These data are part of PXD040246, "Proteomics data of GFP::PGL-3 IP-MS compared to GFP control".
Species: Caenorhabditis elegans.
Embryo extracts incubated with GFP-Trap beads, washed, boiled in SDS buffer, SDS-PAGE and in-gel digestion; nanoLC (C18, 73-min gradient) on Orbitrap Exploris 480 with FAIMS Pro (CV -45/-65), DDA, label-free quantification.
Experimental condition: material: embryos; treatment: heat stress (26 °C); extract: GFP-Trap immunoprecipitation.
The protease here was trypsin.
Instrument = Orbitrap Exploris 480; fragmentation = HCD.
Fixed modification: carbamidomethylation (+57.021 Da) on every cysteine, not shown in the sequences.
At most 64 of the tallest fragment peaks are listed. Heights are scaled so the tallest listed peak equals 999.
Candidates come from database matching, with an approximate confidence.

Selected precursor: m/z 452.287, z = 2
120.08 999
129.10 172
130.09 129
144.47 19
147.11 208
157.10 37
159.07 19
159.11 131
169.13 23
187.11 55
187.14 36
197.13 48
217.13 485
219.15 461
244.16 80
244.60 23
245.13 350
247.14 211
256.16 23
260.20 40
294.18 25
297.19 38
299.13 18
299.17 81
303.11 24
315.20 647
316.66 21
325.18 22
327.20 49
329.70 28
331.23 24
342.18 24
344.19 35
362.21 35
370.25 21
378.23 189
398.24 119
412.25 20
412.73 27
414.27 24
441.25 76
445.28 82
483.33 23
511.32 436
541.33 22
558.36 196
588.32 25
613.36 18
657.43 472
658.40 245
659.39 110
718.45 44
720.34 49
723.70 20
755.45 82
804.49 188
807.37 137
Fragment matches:
imm F: 120.08
y1-H2O: 129.10
y1-NH3: 130.09
y1: 147.11
a2: 219.15
b2: 247.14
y2: 260.20
internal-LNA: 299.17
internal-VLN: 327.20
y3: 331.23
internal-VLNA: 398.24
y4: 445.28
y5-NH3: 541.33
y5: 558.36
y6: 657.43
y7: 804.49
Suggested sequence: VFVLNALK (confidence 0.99)
Monoisotopic mass: 902.5589 Da
Share of listed intensity explained: 48%
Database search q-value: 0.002
From protein: Pre-mRNA-splicing factor 8 homolog (prp-8, P34369)
Observed mass: 902.559 Da